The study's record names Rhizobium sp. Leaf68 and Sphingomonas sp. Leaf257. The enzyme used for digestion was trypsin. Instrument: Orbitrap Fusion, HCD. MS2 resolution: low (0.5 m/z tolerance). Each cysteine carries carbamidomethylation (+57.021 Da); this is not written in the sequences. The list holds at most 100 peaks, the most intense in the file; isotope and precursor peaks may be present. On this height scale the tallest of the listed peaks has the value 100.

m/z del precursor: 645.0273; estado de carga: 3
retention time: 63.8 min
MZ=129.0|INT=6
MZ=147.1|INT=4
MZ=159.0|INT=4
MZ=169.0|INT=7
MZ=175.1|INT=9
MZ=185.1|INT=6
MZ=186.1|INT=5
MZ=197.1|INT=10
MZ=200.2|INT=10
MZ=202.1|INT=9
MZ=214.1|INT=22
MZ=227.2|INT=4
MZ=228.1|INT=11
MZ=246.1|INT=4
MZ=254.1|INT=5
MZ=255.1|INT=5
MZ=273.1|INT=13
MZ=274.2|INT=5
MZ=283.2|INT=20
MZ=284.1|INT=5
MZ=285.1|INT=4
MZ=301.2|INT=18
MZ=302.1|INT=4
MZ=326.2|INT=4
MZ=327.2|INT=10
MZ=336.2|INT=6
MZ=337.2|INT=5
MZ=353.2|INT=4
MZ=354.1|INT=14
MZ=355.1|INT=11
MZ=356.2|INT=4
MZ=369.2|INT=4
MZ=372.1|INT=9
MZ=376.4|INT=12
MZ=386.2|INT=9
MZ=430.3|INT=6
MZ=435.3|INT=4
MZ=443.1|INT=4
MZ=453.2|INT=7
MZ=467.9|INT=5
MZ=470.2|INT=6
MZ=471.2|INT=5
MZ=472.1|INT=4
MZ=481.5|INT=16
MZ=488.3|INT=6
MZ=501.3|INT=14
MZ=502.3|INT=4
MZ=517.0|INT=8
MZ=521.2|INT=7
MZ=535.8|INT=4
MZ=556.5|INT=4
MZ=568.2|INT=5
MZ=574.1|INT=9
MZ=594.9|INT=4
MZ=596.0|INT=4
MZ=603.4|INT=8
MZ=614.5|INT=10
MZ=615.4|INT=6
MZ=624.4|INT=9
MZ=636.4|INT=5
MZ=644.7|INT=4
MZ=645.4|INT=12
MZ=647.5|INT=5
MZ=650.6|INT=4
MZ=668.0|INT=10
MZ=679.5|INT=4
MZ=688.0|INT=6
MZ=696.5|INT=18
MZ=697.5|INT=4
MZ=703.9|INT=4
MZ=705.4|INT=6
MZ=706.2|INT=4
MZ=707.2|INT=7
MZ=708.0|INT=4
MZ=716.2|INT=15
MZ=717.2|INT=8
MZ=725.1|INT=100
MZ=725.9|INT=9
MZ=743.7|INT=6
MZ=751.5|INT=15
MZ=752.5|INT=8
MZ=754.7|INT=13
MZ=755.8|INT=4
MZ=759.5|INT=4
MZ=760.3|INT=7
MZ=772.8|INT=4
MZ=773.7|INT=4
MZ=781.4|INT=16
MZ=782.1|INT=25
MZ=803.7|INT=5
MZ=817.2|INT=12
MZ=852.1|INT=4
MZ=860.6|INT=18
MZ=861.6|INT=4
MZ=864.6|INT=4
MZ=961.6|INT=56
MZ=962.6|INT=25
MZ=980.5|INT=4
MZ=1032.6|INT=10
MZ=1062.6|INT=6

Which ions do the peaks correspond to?
175.1 is y1; 246.1 is y2; 430.3 is y4; 501.3 is y5; 614.5 is y6; 751.5 is y7; 376.4 is y7(2+); 864.6 is y8; 961.6 is y9; 481.5 is y9(2+); 1032.6 is y10; 517.0 is y10(2+); 624.4 is y12(2+); 668.0 is y13(2+); 696.5 is y14(2+); 725.1 is y15(2+); 781.4 is y16(2+); 817.2 is y17(2+); 860.6 is y18(2+); 214.1 is b2; 301.2 is b3; 372.1 is b4; 228.1 is y2-18; 197.1 is b2-17; 283.2 is b3-18; 354.1 is b4-18; 273.1 is a3; 574.1 is y11(2+) or y18(3+); 502.3 is y5 M+1; 962.6 is y9 M+1

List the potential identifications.
VNSAIGGSTNAPIHLAAIAR
Estimated confidence: confident, 99%